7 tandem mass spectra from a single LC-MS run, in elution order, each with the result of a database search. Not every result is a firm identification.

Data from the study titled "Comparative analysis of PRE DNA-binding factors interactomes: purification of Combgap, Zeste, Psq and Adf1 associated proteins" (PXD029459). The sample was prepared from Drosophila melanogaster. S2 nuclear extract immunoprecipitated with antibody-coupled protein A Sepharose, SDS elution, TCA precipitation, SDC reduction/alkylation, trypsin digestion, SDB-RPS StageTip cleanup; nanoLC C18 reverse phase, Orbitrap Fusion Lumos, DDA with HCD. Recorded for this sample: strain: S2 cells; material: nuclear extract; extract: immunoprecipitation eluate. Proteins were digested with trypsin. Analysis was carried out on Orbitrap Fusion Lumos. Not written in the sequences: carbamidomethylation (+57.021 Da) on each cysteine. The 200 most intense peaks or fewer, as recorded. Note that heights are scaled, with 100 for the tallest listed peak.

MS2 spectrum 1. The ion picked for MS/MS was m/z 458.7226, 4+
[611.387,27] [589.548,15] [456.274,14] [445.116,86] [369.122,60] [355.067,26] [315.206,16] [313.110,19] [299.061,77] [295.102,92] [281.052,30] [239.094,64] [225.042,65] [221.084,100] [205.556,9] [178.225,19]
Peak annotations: 315.206 y3+ +PAK; 611.387 y6+ +PAK; 456.274 y9++ +GDK
Possible sequences:
  SSDKEDSGDGDKPAKPAK (60%)
  something unlisted (40%)

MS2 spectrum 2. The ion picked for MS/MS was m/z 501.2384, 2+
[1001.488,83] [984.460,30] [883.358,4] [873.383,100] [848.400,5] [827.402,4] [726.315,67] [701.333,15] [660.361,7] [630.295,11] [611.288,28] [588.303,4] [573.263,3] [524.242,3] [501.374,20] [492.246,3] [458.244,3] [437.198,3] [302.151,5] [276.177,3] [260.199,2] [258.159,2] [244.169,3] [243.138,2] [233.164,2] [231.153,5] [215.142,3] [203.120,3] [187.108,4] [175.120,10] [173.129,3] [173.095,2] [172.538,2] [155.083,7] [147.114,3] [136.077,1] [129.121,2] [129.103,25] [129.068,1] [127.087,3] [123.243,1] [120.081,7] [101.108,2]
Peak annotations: 175.120 y1+ +R; 524.242 y4+ +SFD; 611.288 y5+ +S; 726.315 y6+ +D; 873.383 y7+ +F; 437.198 y7++; 276.177 b2+ +KF; 258.159 b2-H2O+; 101.108 a1+; 492.246 prec-H2O++; 120.081 imm. F
Possible sequences:
  KFDSSFDR (95%)

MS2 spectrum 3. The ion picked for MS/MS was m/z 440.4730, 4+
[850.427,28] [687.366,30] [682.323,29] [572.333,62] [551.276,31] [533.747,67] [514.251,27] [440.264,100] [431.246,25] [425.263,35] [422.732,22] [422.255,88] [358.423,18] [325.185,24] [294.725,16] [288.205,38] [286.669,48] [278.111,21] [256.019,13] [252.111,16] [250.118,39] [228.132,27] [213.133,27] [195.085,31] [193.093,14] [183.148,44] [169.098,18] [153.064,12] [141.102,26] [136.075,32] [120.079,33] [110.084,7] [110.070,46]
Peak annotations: no assignments
Possible sequences: none found

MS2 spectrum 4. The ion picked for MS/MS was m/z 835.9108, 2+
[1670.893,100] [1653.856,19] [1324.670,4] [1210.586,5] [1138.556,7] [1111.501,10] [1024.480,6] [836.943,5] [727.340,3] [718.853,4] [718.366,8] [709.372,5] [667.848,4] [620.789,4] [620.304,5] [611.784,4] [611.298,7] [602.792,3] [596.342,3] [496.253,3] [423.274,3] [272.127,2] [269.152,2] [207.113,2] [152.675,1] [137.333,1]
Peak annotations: no assignments
Possible sequences: no confident match

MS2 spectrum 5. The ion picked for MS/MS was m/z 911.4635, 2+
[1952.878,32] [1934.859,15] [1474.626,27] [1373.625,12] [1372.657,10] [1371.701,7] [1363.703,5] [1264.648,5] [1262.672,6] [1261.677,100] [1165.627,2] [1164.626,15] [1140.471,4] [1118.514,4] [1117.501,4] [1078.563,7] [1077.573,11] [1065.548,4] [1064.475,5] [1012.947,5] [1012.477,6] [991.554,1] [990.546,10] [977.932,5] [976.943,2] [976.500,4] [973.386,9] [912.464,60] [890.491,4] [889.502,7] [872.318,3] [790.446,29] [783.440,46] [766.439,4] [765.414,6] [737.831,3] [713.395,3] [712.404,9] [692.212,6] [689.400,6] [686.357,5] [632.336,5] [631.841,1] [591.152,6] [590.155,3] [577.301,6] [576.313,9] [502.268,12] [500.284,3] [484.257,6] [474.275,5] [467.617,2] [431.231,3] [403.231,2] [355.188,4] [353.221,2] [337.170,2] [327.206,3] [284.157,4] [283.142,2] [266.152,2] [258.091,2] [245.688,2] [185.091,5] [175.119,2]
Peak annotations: no assignments
Possible sequences: no confident match

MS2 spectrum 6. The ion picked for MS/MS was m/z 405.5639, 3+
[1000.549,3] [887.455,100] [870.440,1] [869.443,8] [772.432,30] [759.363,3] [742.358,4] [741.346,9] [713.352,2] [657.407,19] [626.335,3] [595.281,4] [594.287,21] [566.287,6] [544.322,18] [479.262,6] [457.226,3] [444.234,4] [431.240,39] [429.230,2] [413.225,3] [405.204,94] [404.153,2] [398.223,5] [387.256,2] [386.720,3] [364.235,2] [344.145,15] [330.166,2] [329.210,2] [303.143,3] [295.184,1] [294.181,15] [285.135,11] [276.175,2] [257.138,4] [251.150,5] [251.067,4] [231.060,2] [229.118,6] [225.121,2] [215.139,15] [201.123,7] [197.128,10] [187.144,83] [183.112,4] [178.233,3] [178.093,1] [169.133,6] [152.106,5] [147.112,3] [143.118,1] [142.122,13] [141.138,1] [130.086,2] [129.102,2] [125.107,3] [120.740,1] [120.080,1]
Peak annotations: no assignments
Possible sequences: unknown

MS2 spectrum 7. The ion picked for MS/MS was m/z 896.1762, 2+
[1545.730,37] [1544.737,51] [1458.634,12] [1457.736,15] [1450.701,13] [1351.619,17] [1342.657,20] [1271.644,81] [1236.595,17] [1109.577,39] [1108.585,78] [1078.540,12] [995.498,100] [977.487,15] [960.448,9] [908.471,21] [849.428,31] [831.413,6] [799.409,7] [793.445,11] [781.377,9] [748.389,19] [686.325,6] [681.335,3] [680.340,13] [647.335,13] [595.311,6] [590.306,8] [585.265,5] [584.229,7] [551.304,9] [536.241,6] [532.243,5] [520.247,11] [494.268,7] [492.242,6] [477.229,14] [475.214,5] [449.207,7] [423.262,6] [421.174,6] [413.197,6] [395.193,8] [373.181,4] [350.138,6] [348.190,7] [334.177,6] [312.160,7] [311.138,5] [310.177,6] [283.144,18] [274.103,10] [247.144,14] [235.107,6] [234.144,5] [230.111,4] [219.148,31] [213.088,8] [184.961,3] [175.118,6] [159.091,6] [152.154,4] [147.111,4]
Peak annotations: no assignments
Possible sequences: unidentified
Several fragments fit a peptide of similar m/z: VFSDAYLSDLEQLYK/2 at m/z 895.95, with 247.144 b2+; 310.177 y2+; 334.177 b3+; 423.262 y3+; 449.207 b4+; 793.445 y6+; 908.471 y7+; 995.498 y8+; 1108.585 y9+; 1271.644 y10+